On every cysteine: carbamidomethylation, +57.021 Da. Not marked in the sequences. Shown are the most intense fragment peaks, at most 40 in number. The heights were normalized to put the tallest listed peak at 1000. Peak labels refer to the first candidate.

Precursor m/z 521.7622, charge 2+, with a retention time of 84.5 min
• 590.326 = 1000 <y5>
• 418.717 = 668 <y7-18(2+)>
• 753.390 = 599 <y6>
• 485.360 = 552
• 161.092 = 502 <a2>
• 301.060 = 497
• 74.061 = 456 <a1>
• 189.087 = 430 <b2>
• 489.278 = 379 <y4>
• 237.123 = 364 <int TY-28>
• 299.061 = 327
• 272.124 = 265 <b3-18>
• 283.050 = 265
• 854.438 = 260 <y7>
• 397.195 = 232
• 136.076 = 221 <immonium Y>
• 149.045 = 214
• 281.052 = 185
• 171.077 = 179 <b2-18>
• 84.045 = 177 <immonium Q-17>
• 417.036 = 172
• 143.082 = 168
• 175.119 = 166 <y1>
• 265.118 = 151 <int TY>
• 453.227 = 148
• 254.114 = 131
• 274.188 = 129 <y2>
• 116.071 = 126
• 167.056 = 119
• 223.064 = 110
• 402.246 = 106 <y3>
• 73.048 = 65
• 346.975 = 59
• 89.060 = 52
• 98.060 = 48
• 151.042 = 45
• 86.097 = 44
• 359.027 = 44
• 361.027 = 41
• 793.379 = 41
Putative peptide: TSTYTSQVR
Confidence in the match: 0.99
PTMs: none; Chemical formula: C43H71N13O17; Calculated mass: 1041.5091 Da; Mass error: +0.7 ppm; Neutral mass: 1041.510 Da; Order taken from the database: T1-S2

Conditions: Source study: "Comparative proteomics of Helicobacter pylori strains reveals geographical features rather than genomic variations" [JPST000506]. Recorded for this sample: organism: Helicobacter pylori. Digested with trypsin.